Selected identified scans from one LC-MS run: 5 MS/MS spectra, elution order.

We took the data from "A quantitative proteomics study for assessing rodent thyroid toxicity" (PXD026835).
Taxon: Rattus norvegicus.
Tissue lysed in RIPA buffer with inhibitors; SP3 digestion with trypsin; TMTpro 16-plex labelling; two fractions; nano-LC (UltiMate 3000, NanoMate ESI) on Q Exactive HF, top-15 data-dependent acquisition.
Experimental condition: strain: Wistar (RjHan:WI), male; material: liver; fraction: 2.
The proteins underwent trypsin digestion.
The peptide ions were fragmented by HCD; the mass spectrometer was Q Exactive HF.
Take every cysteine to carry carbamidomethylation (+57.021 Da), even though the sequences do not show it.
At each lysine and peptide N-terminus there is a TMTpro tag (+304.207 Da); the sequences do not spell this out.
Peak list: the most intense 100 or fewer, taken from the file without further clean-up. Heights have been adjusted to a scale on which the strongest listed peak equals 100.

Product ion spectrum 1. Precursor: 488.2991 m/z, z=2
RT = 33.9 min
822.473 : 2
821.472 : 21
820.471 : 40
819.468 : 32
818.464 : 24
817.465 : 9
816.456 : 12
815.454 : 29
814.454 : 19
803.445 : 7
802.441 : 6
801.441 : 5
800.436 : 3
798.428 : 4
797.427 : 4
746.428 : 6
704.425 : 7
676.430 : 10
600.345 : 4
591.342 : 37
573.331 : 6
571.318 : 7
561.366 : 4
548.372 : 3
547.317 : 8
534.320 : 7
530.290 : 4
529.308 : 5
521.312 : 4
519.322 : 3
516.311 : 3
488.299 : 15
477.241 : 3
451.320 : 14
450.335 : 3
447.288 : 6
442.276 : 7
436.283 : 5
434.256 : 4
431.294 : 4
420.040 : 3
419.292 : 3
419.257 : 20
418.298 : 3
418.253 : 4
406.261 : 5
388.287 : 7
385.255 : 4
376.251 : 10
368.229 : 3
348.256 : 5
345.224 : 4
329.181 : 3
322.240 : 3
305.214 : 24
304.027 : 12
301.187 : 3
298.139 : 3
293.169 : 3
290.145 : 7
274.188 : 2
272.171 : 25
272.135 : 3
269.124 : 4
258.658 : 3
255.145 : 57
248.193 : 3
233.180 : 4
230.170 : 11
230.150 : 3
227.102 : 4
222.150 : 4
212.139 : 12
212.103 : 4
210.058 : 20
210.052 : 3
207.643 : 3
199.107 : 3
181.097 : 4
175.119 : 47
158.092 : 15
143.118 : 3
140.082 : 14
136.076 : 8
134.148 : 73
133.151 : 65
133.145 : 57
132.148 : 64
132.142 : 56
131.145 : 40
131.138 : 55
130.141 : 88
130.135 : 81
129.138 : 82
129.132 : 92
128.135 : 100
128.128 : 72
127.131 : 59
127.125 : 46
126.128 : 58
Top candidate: AASGLPR (very strong, 99%)
Mods: only the fixed ones; Elemental formula: C36[13C]7H75N11[15N]2O12; Calculated mass: 974.5834 Da; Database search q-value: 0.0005
Explained peaks:
126.128 → reporter
127.125 → reporter
127.131 → reporter
128.128 → reporter
128.135 → reporter
129.132 → reporter
129.138 → reporter
130.135 → reporter
130.141 → reporter
131.138 → reporter
131.145 → reporter
132.142 → reporter
132.148 → reporter
133.145 → reporter
133.151 → reporter
134.148 → reporter
158.092 → y1-NH3
175.119 → y1
255.145 → y2-NH3
272.171 → y2
305.214 → intact tag
329.181 → ASGL internal
348.256 → a1
368.229 → y3-NH3
376.251 → b1
385.255 → y3
419.292 → a2
442.276 → y4
447.288 → b2
488.299 → p^2+
516.311 → b3-H2O
529.308 → y5
534.320 → b3
573.331 → b4-H2O
591.342 → b4
600.345 → y6
676.430 → a5
704.425 → b5

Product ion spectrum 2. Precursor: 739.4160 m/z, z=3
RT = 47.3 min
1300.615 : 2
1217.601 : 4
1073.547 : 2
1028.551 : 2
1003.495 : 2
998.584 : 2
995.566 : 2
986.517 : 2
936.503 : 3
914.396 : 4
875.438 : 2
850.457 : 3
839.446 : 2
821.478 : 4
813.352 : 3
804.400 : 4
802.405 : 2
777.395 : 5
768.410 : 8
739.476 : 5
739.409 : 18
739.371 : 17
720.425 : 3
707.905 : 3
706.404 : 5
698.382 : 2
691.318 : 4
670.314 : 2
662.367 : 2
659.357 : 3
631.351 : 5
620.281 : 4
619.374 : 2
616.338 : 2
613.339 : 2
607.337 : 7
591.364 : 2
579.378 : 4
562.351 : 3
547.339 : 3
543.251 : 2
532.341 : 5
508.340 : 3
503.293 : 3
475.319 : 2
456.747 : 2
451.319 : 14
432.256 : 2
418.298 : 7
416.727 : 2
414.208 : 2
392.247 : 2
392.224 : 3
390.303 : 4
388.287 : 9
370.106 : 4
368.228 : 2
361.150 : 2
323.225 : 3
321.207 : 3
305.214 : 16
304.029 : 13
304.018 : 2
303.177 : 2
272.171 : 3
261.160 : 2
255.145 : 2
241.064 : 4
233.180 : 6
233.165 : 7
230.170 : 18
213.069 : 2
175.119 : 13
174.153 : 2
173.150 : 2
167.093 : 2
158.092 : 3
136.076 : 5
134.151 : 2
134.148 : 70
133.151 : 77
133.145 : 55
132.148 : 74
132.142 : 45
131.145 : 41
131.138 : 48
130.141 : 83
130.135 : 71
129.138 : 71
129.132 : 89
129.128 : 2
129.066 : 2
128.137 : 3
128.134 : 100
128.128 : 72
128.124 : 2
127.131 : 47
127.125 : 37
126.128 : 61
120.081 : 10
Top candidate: LEDDAKDNQQK (very strong, 99%)
Mods: only the fixed ones; Elemental formula: C76[13C]21H161N19[15N]6O32; Calculated mass: 2215.2266 Da; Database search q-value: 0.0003
Explained peaks:
126.128 → reporter
127.125 → reporter
127.131 → reporter
128.124 → reporter
128.128 → reporter
128.134 → reporter
128.137 → reporter
129.128 → reporter
129.132 → reporter
129.138 → reporter
130.135 → reporter
130.141 → reporter
131.138 → reporter
131.145 → reporter
132.142 → reporter
132.148 → reporter
133.145 → reporter
133.151 → reporter
134.148 → reporter
134.151 → reporter
305.214 → intact tag
390.303 → a1
418.298 → b1
451.319 → y1
547.339 → b2
562.351 → y2-NH3
579.378 → y2
662.367 → b3
698.382 → b7^2+
720.425 → y7^2+
777.395 → b4
821.478 → y4
936.503 → y5

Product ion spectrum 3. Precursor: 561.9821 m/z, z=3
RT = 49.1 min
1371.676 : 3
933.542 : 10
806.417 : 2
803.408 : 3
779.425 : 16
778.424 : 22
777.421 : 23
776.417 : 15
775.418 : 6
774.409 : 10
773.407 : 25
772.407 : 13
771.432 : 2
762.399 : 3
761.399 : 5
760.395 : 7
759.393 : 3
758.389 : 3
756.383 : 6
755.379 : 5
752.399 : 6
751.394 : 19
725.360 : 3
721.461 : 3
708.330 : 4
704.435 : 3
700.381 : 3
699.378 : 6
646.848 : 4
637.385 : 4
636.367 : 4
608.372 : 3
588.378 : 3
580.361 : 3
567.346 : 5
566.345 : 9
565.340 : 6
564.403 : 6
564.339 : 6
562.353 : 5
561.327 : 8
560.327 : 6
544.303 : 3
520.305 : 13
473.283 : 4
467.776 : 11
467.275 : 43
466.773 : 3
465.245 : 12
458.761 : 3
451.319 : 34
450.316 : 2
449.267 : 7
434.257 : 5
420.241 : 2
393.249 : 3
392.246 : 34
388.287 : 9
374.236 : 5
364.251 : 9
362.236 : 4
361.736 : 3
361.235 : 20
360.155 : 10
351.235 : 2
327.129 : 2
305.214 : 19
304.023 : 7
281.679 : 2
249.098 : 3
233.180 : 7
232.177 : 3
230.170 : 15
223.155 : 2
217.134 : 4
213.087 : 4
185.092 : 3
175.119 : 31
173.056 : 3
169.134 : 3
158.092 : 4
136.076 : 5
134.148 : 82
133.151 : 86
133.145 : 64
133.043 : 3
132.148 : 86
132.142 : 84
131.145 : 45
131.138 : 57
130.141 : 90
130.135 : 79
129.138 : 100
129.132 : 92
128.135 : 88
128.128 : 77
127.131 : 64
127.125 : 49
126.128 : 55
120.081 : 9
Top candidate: SPFDPDNKR (strong, 95%)
Mods: only the fixed ones; Elemental formula: C62[13C]14H120N16[15N]4O22; Calculated mass: 1682.9237 Da; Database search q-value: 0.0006
Explained peaks:
120.081 → imm(F)
126.128 → reporter
127.125 → reporter
127.131 → reporter
128.128 → reporter
128.135 → reporter
129.132 → reporter
129.138 → reporter
130.135 → reporter
130.141 → reporter
131.138 → reporter
131.145 → reporter
132.142 → reporter
132.148 → reporter
133.145 → reporter
133.151 → reporter
134.148 → reporter
158.092 → y1-NH3
175.119 → y1
305.214 → intact tag
327.129 → PDN internal
360.155 → PFD internal
361.235 → y3^2+
361.736 → y3^2+ isotope
364.251 → a1
392.246 → b1
393.249 → b1 isotope
458.761 → y5-NH3^2+
467.275 → y5^2+
467.776 → y5^2+ isotope
608.372 → a3
636.367 → b3
646.848 → y8^2+
704.435 → y3-NH3
721.461 → y3
751.394 → b4
752.399 → b4 isotope
933.542 → y5

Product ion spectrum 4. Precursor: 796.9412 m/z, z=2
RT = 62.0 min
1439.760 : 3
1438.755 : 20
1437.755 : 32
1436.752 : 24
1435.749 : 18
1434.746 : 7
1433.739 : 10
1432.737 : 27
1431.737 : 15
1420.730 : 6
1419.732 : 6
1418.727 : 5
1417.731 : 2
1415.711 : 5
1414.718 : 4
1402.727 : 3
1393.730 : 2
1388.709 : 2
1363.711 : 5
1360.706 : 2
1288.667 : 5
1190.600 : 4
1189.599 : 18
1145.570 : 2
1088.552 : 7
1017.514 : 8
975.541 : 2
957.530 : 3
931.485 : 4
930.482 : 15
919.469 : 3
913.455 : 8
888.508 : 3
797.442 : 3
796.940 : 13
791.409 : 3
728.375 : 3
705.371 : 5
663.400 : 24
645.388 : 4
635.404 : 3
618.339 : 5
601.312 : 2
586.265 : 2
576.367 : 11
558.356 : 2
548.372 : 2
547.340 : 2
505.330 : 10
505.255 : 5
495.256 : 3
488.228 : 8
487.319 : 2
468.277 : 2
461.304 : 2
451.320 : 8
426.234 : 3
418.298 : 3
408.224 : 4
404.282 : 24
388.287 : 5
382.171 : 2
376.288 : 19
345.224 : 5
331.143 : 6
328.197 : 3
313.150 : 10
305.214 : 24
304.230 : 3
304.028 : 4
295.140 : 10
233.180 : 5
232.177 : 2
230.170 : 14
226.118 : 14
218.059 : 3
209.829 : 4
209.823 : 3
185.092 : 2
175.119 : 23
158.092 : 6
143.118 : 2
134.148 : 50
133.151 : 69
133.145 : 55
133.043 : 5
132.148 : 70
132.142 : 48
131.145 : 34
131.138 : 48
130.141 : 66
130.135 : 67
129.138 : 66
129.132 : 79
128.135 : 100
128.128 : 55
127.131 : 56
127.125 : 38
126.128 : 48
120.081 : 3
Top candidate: VTASPQSLCGLR (very strong, 99%)
Mods: only the fixed ones; Elemental formula: C61[13C]7H118N18[15N]2O21S; Calculated mass: 1591.8677 Da; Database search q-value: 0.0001
Explained peaks:
126.128 → reporter
127.125 → reporter
127.131 → reporter
128.128 → reporter
128.135 → reporter
129.132 → reporter
129.138 → reporter
130.135 → reporter
130.141 → reporter
131.138 → reporter
131.145 → reporter
132.142 → reporter
132.148 → reporter
133.043 → imm(C(cam))
133.145 → reporter
133.151 → reporter
134.148 → reporter
158.092 → y1-NH3
175.119 → y1
185.092 → SP internal
218.059 → CG internal
226.118 → PQ internal
295.140 → SPQ-H2O internal
305.214 → intact tag
313.150 → SPQ internal
328.197 → y3-NH3
331.143 → LCG internal
345.224 → y3
376.288 → a1
404.282 → b1
426.234 → PQSL internal
487.319 → b2-H2O
488.228 → y4-NH3
505.255 → y4
505.330 → b2
548.372 → a3
558.356 → b3-H2O
576.367 → b3
586.265 → PQSLC internal
601.312 → y5-NH3
618.339 → y5
635.404 → a4
645.388 → b4-H2O
663.400 → b4
705.371 → y6
796.940 → p^2+
797.442 → p^2+ isotope
888.508 → b6
913.455 → y8-NH3
930.482 → y8
931.485 → y8 isotope
957.530 → b7-H2O
975.541 → b7
1017.514 → y9
1088.552 → y10
1189.599 → y11
1190.600 → y11 isotope

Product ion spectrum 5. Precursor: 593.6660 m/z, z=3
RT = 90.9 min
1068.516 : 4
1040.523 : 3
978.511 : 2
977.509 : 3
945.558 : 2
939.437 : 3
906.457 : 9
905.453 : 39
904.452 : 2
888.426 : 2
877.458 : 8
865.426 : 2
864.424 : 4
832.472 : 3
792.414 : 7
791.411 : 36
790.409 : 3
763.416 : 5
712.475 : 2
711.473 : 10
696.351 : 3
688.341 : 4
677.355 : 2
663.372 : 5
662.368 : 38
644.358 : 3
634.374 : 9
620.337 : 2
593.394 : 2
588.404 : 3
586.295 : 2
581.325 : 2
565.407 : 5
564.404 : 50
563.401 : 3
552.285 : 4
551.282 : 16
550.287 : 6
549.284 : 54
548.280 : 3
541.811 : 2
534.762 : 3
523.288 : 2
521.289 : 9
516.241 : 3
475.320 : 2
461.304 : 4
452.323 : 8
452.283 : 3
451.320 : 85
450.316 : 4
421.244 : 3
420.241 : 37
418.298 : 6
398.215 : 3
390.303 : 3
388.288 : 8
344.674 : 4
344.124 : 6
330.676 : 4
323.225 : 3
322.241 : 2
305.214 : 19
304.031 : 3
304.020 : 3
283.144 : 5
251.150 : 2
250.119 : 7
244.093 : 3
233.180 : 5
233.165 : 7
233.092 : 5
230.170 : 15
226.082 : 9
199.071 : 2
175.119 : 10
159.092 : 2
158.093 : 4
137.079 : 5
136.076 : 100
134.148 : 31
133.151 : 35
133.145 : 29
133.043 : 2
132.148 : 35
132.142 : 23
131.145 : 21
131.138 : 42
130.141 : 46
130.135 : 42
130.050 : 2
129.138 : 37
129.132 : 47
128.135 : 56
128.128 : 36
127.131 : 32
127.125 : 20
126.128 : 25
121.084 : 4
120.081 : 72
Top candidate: DELENYFIK (very strong, 99%)
Mods: only the fixed ones; Elemental formula: C70[13C]14H129N13[15N]4O24; Calculated mass: 1777.9747 Da; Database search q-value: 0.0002
Explained peaks:
120.081 → imm(F)
121.084 → imm(F) isotope
126.128 → reporter
127.125 → reporter
127.131 → reporter
128.128 → reporter
128.135 → reporter
129.132 → reporter
129.138 → reporter
130.135 → reporter
130.141 → reporter
131.138 → reporter
131.145 → reporter
132.142 → reporter
132.148 → reporter
133.145 → reporter
133.151 → reporter
134.148 → reporter
136.076 → imm(Y)
137.079 → imm(Y) isotope
226.082 → EN-H2O internal
244.093 → EN internal
305.214 → intact tag
420.241 → b1
421.244 → b1 isotope
451.320 → y1
452.323 → y1 isotope
521.289 → a2
549.284 → b2
550.287 → b2 isotope
564.404 → y2
565.407 → y2 isotope
634.374 → a3
644.358 → b3-H2O
662.368 → b3
663.372 → b3 isotope
711.473 → y3
712.475 → y3 isotope
763.416 → a4
791.411 → b4
792.414 → b4 isotope
877.458 → a5
888.426 → b5-NH3
905.453 → b5
906.457 → b5 isotope
1040.523 → a6
1068.516 → b6